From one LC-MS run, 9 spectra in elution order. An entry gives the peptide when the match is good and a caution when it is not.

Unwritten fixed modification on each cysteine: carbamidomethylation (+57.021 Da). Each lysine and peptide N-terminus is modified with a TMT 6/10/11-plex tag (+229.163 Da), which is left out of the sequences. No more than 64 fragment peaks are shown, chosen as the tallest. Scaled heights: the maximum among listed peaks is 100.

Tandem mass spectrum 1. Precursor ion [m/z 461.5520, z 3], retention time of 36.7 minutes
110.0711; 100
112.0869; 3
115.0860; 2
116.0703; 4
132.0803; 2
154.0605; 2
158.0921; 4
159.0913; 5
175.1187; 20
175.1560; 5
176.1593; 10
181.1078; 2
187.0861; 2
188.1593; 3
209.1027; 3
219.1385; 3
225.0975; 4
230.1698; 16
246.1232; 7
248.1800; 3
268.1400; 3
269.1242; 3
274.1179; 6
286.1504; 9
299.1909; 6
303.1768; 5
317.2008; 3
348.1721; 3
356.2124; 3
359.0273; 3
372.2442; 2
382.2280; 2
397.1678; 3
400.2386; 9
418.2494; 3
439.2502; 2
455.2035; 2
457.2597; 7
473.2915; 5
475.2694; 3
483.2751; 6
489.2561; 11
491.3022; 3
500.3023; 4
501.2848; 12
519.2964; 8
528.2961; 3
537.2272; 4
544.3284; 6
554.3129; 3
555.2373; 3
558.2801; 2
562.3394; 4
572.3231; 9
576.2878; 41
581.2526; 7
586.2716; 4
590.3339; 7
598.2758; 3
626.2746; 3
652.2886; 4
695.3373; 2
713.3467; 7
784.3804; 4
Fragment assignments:
175.1187 → y1
303.1768 → y2
489.2561 → y3
576.2878 → y4
713.3467 → y5
784.3804 → y6
397.1678 → b1
158.0921 → y1-NH3
286.1504 → y2-NH3
558.2801 → y4-H2O
695.3373 → y5-H2O
348.1721 → y5-H2O++
400.2386 → b2-H3PO4
501.2848 → b3-H3PO4
581.2526 → b3-H2O
572.3231 → b4-H3PO4
652.2886 → b4-H2O
181.1078 → internal AH-CO
209.1027 → internal AH
225.0975 → internal HS
246.1232 → internal SW-CO
274.1179 → internal SW
110.0711 → immonium H
112.0869 → immonium R-NH3
159.0913 → immonium W
230.1698 → cleaved tag
What it could be:
1) S[Phospho]TTAHSWQR	0.50
2) ST[Phospho]TAHSWQR	0.25
3) STT[Phospho]AHSWQR	0.20
4) STTAHS[Phospho]WQR	0.05
These differ only in where the modification sits.

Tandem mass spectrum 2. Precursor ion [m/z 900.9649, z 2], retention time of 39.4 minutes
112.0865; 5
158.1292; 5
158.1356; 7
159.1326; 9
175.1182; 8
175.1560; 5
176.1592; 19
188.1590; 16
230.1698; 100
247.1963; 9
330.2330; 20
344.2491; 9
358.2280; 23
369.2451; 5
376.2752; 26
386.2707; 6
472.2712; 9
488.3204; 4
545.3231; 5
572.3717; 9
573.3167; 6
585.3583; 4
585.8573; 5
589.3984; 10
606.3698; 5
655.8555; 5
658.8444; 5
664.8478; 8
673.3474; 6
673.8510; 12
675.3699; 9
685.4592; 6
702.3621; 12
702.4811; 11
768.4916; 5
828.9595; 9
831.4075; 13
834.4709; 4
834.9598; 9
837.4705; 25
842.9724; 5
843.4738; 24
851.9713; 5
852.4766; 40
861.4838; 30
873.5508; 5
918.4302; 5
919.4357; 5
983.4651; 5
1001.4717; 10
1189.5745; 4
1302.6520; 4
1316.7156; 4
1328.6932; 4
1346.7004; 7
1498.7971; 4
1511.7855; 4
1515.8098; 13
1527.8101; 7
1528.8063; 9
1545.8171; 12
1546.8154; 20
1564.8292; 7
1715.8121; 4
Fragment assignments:
376.2752 → y1
589.3984 → y3
702.4811 → y4
358.2280 → b1
472.2712 → b2
573.3167 → b3
702.3621 → b4
831.4075 → b5
918.4302 → b6
572.3717 → y3-NH3
685.4592 → y4-NH3
1001.4717 → b7-H3PO4
330.2330 → a1
545.3231 → a3
851.9713 → parent-H3PO4++
112.0865 → immonium R-NH3
230.1698 → cleaved tag
919.4357 → b6 isotope
What it could be:
1) QNTEEST[Phospho]IGRK	0.85
2) QNTEES[Phospho]TIGRK	0.10
These differ only in where the modification sits.

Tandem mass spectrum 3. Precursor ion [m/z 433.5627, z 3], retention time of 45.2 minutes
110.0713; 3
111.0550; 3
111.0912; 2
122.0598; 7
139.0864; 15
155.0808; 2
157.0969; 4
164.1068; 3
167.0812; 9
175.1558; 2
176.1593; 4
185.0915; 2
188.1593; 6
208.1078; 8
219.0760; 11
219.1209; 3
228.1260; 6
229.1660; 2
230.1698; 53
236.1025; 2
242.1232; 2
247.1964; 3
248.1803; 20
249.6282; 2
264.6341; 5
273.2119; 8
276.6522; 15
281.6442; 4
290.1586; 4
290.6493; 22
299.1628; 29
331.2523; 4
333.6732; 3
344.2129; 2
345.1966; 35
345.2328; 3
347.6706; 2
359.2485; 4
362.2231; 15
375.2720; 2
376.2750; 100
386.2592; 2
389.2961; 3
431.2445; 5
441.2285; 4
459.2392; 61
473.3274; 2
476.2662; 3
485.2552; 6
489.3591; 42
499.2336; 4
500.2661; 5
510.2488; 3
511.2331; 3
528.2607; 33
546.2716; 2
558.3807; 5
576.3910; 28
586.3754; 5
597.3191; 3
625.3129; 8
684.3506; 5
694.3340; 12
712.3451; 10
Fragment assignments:
376.2750 → y1
489.3591 → y2
576.3910 → y3
345.1966 → b1
459.2392 → b2
359.2485 → y1-NH3
558.3807 → y3-H2O
441.2285 → b2-H2O
528.2607 → b3-H3PO4
625.3129 → b4-H3PO4
712.3451 → b5-H3PO4
431.2445 → a2
157.0969 → internal PS-CO
167.0812 → internal PS-H2O
185.0915 → internal PS
230.1698 → cleaved tag
What it could be:
1) DNS[Phospho]PSLK	0.98

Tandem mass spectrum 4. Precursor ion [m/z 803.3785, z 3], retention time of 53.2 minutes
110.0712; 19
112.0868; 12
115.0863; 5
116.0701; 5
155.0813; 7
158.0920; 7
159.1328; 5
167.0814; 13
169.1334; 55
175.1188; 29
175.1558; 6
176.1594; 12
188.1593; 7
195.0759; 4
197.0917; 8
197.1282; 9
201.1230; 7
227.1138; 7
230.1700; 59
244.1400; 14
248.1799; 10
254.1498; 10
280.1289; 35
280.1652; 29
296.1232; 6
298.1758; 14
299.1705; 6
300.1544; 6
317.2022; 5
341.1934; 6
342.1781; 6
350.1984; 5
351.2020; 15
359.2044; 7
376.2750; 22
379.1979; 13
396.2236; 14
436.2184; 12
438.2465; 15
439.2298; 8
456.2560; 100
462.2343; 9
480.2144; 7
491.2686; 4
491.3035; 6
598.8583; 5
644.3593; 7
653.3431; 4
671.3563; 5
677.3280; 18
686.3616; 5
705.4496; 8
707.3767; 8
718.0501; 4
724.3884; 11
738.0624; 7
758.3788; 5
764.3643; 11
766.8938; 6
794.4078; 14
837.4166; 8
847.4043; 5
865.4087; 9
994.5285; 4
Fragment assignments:
376.2750 → y1
491.3035 → y2
707.3767 → y4
794.4078 → y5
994.5285 → y7
317.2022 → b1
491.2686 → b3
677.3280 → b5
764.3643 → b6
865.4087 → b7
847.4043 → b7-H2O
837.4166 → a7
230.1700 → cleaved tag
What it could be:
1) SSSADSTPS[Phospho]PTSSLSSEDK	0.70
2) SSSADSTPSPTS[Phospho]SLSSEDK	0.05
3) SSSADST[Phospho]PSPTSSLSSEDK	0.05
4) SSSADSTPSPT[Phospho]SSLSSEDK	0.05
These differ only in where the modification sits.

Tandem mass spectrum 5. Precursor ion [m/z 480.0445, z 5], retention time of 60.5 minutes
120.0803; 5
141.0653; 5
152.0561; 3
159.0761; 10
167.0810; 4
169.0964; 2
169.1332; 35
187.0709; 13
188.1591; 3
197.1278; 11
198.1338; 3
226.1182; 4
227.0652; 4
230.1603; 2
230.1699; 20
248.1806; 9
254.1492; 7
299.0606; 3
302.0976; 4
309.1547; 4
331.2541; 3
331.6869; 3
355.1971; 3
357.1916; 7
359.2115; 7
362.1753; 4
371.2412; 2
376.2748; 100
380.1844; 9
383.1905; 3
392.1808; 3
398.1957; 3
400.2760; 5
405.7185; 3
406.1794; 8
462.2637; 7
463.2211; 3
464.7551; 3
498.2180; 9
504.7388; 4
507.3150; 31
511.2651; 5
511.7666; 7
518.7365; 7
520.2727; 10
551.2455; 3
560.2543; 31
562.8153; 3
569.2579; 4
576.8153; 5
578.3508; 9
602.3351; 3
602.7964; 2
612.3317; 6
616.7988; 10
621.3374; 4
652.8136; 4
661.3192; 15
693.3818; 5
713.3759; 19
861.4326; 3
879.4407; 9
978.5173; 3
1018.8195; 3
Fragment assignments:
376.2748 → y1
507.3150 → y2
578.3508 → y3
693.3818 → y4
879.4407 → y6
978.5173 → y7
359.2115 → b1
406.1794 → b4++
518.7365 → b6++
569.2579 → b7++
661.3192 → b9++
861.4326 → y6-H2O
621.3374 → y10-H2O++
713.3759 → b4-H3PO4
357.1916 → b4-H3PO4++
405.7185 → b5-H3PO4++
520.2727 → b7-H3PO4++
560.2543 → b7-H2O++
576.8153 → b8-H3PO4++
616.7988 → b8-H2O++
612.3317 → b9-H3PO4++
159.0761 → internal GE-CO
169.0964 → internal AP
169.1332 → internal PV-CO
187.0709 → internal GE
197.1278 → internal PV
226.1182 → internal PQ
254.1492 → internal PVG
302.0976 → internal GED
383.1905 → internal PVGE
498.2180 → internal PVGED
230.1699 → cleaved tag
What it could be:
1) EERS[Phospho]PQTLAPVGEDAMK	0.99

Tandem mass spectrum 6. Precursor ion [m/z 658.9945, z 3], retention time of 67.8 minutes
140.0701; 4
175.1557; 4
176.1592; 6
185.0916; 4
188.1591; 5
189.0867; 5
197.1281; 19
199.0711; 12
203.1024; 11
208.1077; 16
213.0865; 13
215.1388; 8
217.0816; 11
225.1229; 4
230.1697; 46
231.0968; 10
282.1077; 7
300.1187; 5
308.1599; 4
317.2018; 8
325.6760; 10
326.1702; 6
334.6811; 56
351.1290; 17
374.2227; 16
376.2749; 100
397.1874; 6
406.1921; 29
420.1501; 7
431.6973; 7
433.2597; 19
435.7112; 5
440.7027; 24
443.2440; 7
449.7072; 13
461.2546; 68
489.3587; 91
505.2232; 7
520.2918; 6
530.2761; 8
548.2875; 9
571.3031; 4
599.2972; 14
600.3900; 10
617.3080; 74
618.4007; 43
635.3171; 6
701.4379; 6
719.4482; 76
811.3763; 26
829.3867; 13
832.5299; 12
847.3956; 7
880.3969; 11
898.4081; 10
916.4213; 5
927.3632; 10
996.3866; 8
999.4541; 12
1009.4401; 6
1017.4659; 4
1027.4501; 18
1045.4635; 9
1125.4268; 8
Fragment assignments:
376.2749 → y1
489.3587 → y2
618.4007 → y3
719.4482 → y4
832.5299 → y5
317.2018 → b1
374.2227 → b2
461.2546 → b3
548.2875 → b4
927.3632 → b7
600.3900 → y3-H2O
701.4379 → y4-H2O
443.2440 → b3-H2O
530.2761 → b4-H2O
617.3080 → b5-H3PO4
829.3867 → b7-H3PO4
916.4213 → b8-H3PO4
996.3866 → b8-H2O
1045.4635 → b9-H3PO4
1125.4268 → b9-H2O
433.2597 → a3
520.2918 → a4
185.0916 → internal PD-CO
189.0867 → internal SE-CO
197.1281 → internal IT-H2O
199.0711 → internal SE-H2O
203.1024 → internal TE-CO
213.0865 → internal PD
215.1388 → internal IT
217.0816 → internal SE
231.0968 → internal TE
282.1077 → internal PDS-H2O
300.1187 → internal PDS
230.1697 → cleaved tag
What it could be:
1) SGSSS[Phospho]PDSEITELK	0.95

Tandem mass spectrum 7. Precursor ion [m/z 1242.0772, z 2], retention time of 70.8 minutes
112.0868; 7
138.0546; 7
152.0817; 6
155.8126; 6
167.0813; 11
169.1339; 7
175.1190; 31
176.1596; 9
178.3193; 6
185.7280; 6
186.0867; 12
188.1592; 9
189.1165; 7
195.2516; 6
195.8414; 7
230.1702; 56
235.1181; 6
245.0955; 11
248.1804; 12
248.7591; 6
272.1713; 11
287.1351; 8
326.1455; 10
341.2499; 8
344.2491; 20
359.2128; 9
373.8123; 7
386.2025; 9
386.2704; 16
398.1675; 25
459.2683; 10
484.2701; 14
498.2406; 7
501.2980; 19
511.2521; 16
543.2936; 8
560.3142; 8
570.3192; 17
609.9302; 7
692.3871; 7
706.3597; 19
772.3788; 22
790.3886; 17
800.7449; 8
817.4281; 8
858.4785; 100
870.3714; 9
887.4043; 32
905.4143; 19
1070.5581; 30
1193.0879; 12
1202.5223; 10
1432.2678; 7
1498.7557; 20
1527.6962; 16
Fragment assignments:
175.1190 → y1
459.2683 → y4
560.3142 → y5
858.4785 → y8
1070.5581 → y10
1498.7557 → y13
386.2704 → b1
501.2980 → b2
543.2936 → y5-NH3
484.2701 → b2-NH3
570.3192 → b3-H3PO4
772.3788 → b5-H3PO4
887.4043 → b6-H3PO4
1202.5223 → b8-H3PO4
1527.6962 → b11-H3PO4
1193.0879 → parent-H3PO4++
186.0867 → internal GQ
386.2025 → internal TVGQ
398.1675 → internal PDGQ
511.2521 → internal PDGQI
112.0868 → immonium R-NH3
230.1702 → cleaved tag
What it could be:
1) RDS[Phospho]SDDWEIPDGQITVGQR	0.70
2) RDSS[Phospho]DDWEIPDGQITVGQR	0.25
These differ only in where the modification sits.

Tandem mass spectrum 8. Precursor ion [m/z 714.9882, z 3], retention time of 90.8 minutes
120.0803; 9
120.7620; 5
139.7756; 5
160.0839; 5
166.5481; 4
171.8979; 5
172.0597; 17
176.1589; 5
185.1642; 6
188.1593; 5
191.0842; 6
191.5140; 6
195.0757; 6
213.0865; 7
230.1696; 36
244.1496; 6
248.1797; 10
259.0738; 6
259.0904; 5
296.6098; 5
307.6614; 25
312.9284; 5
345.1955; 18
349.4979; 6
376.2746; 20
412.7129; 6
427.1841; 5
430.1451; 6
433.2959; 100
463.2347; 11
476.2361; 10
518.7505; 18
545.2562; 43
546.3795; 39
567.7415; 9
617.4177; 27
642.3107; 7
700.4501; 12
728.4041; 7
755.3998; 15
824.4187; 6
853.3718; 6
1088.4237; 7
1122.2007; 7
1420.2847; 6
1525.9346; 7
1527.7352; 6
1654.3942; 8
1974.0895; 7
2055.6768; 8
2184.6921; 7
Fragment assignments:
376.2746 → y1
433.2959 → y2
546.3795 → y3
617.4177 → y4
345.1955 → b1
476.2361 → b2
853.3718 → b5
700.4501 → y5-CH4SO
545.2562 → b3-H3PO4
642.3107 → b4-H3PO4
755.3998 → b5-H3PO4
230.1696 → cleaved tag
What it could be:
1) DMS[Phospho]PLSET[Phospho]EM[Oxidation]ALGK	0.60
2) DMS[Phospho]PLS[Phospho]ETEM[Oxidation]ALGK	0.35
These differ only in where the modification sits.

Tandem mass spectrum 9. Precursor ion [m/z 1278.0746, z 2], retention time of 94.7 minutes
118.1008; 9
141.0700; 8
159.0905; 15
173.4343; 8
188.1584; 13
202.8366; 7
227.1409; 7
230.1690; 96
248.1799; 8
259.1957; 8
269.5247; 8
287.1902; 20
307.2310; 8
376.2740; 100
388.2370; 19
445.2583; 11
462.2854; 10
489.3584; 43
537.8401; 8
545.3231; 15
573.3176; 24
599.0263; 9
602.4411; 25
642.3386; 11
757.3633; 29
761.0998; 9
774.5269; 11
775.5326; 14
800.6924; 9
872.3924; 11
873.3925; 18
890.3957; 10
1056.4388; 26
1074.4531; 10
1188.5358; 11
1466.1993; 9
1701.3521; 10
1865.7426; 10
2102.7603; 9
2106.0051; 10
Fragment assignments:
376.2740 → y1
489.3584 → y2
602.4411 → y3
774.5269 → y5
287.1902 → b1
388.2370 → b2
445.2583 → b3
573.3176 → b4
642.3386 → b5-H3PO4
757.3633 → b6-H3PO4
872.3924 → b7-H3PO4
259.1957 → a1
545.3231 → a4
159.0905 → immonium W
230.1690 → cleaved tag
What it could be:
1) GTGQS[Phospho]DDS[Phospho]DIWDDTALIK	0.55
2) GTGQSDDS[Phospho]DIWDDT[Phospho]ALIK	0.30
3) GTGQS[Phospho]DDSDIWDDT[Phospho]ALIK	0.10
These differ only in where the modification sits.

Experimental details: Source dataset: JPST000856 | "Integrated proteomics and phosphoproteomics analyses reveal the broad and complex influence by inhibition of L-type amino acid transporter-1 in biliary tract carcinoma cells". The sample derives from Homo sapiens. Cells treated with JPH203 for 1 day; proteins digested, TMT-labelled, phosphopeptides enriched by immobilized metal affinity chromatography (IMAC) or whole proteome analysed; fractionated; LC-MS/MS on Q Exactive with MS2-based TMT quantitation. Conditions of this sample: strain: KKU-100; material: biliary tract cancer cells; extract: IMAC phosphopeptide enrichment. The protease used was trypsin. Tandem mass spectra were obtained on Q Exactive.